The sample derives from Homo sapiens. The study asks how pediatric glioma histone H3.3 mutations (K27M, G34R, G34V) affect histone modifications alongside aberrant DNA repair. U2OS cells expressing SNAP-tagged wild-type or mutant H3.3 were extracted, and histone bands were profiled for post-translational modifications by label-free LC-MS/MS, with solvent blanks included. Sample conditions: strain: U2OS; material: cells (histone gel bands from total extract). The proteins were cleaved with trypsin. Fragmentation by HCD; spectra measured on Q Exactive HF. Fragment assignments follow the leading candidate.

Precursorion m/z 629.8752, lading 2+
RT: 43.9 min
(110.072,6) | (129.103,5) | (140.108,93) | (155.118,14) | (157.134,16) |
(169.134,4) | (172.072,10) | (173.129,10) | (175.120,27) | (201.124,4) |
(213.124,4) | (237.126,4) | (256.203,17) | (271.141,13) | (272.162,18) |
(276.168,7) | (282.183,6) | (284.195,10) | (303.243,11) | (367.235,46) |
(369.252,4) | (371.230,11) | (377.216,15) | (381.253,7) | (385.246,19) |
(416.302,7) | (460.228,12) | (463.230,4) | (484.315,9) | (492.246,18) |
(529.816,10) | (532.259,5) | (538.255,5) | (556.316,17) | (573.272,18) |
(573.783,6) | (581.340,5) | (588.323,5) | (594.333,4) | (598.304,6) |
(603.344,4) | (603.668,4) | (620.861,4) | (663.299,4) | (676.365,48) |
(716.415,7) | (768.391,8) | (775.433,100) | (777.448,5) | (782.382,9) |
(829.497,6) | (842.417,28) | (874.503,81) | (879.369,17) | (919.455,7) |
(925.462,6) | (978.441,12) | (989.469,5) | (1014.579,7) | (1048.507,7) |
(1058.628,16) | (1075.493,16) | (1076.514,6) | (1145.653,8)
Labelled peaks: 175.120 = y1, 276.168 = y2, 377.216 = y3, 492.246 = y4, 676.365 = y5, 775.433 = y6, 874.503 = y7, 1058.628 = y8, 529.816 = y8++, 1145.653 = y9, 201.124 = b2, 385.246 = b3, 484.315 = b4, 367.235 = b3-H2O, 173.129 = a2, 272.162 = internal SK(+56.03), 371.230 = internal SK(+56.03)V
Call: LSK(+56.03)VVK(+56.03)DTTR
Conf.: 90%
Modified residues: propionylation on K3 and propionylation on K6
Chemical formula: C55H99N15O18
Calculated mass: 1257.7293 Da
Share of listed intensity explained: 48%
Bond coverage: 9 of 9
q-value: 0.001
Source protein: V-type proton ATPase subunit E 1 (ATP6V1E1, P36543)
Location: 102-111
Organism: Homo sapiens
Measured neutral mass: 1257.736 Da
Order taken from the database: none